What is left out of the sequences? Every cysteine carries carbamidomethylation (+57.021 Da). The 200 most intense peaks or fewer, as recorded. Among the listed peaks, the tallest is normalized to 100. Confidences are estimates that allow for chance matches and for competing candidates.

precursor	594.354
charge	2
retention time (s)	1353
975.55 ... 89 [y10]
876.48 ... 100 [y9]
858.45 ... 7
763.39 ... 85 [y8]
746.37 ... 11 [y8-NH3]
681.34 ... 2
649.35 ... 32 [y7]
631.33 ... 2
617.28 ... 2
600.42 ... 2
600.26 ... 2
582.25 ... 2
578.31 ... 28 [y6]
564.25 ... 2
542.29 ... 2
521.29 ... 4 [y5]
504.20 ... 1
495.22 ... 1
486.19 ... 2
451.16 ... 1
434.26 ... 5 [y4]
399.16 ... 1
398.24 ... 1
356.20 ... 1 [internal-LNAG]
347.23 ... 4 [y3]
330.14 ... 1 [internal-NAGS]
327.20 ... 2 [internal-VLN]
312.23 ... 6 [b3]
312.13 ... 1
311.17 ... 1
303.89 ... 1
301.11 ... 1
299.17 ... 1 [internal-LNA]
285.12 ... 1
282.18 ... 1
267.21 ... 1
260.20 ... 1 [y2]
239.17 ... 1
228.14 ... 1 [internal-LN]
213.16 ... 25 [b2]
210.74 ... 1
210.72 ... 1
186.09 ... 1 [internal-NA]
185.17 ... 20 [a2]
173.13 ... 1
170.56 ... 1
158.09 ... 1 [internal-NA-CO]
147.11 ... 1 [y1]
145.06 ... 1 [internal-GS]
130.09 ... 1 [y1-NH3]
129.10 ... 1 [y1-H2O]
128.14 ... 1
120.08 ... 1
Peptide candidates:
- VLVLNAGSSSLK (prob. 0.99)
Modified residues: none
Elemental formula: C52H94N14O17
Calculated monoisotopic mass: 1186.6921 Da
Explained intensity: 92%
Bonds covered: 10 of 11
Source protein: Probable acetate kinase (PPAR00522_LOCUS19293, A0A7S0VF08)
Order not shown by the fragments: V1-L2

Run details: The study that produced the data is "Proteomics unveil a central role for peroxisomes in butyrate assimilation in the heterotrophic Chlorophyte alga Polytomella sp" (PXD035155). Sample species: Polytomella sp. SAG 198.80. Sample conditions: strain: SAG 198.80; material: cells; medium: HAP medium with acetate (1 gC/L); time: exponential growth phase. Protease: trypsin. The data come from Q Exactive HF.